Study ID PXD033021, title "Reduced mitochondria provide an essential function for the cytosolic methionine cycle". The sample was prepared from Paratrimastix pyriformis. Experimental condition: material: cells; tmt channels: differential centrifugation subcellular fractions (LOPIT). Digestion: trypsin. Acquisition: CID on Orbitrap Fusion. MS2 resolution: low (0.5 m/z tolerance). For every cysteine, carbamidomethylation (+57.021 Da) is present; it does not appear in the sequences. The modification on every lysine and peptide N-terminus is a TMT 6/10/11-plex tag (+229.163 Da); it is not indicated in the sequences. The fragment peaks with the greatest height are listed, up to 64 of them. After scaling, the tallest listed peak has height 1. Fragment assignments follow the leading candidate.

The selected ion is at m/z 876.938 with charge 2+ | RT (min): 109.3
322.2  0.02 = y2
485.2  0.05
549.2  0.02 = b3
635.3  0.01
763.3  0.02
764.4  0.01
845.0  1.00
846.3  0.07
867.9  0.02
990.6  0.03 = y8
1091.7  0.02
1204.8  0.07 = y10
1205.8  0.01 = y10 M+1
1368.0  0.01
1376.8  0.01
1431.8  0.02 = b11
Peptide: M[+15.9949]GDITPEELAEFR
P(correct): 90%
Close rivals: none found
Calculated monoisotopic mass: 1751.8603 Da; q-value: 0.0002; Organism: Paratrimastix pyriformis; Measured neutral mass: 1751.861 Da; Residues the ladder does not order: M1-D3, I4-T5, P6-E11, F12-R13